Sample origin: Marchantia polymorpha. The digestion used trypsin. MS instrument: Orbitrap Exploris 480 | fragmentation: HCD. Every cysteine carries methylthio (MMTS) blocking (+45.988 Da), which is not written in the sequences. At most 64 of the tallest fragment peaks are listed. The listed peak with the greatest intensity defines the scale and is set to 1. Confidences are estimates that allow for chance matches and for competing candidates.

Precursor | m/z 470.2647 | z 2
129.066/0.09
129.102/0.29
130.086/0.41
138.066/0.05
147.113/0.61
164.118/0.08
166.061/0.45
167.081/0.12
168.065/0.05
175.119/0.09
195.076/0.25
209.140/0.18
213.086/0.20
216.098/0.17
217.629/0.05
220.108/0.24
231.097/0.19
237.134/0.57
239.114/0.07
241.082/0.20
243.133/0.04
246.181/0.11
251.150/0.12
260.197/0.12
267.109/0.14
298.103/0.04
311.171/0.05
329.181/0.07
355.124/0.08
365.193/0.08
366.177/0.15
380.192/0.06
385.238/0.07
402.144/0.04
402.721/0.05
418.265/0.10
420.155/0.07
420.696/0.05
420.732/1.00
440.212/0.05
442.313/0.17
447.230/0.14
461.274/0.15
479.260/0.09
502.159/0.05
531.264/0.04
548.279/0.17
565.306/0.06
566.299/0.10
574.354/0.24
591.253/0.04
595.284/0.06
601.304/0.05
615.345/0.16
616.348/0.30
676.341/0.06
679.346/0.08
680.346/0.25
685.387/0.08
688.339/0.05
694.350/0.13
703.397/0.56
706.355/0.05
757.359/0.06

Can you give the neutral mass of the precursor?
With 1.00728 as the proton mass, (m/z − 1.00728) × 2 = 938.515 Da.

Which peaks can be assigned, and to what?
y_1-H2O 129.102
y_1-NH3 130.086
y_1 147.113
a_2 209.140
int SQ 216.098
b_2 237.134
int HE-CO 239.114
int EI 243.133
y_2 246.181
int HE 267.109
int ISQ-H2O 311.171
int ISQ 329.181
b_3 366.177
int HEI 380.192
y_7++ 420.732
y_4 461.274
b_4 479.260
b_5-H2O 548.279
y_5 574.354
b_6-H2O 676.341
y_6-H2O 685.387
b_6 694.350
y_6 703.397

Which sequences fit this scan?
1. VHEISQVK (very strong)

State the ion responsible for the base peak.
Assignment for m/z 420.732: y_7++, i.e. the last 7 residues (HEISQVK), charge 2+.

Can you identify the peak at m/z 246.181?
m/z 246.181, ion y_2, the last 2 residues (VK), charge 1+.